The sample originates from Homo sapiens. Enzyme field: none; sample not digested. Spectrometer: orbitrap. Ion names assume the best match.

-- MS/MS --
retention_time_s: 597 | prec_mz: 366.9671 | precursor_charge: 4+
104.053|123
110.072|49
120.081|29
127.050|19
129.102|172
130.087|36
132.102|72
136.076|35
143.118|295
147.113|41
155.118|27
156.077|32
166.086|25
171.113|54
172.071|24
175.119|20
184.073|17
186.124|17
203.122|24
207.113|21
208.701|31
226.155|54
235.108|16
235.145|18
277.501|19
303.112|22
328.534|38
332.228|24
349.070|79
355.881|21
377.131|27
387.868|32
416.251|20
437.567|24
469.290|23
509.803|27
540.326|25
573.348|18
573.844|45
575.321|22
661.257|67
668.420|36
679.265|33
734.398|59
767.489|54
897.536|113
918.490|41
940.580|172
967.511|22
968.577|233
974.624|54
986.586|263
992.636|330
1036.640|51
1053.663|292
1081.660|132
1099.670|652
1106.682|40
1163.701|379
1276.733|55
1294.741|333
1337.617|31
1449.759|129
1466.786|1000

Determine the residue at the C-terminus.
Lysine, written K.

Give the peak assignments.
- 147.113: y1
- 332.228: y3
- 469.290: y4
- 235.145: y4++
- 540.326: y5
- 668.420: y6
- 767.489: y7
- 992.636: y9
- 1106.682: y10
- 1163.701: y11
- 1294.741: y12
- 171.113: b2
- 129.102: y1-H2O
- 130.087: y1-NH3
- 573.844: y11-NH3++
- 143.118: a2
- 303.112: int(MGN)
- 104.053: immonium M
- 110.072: immonium H

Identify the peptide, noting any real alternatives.
AVMGNPKVKAHGKK
P(correct): 0.99

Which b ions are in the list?
b2.

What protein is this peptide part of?
Hemoglobin subunit delta (HBD, P02042), residues 54 to 67; number of other genes with the same peptide: 1.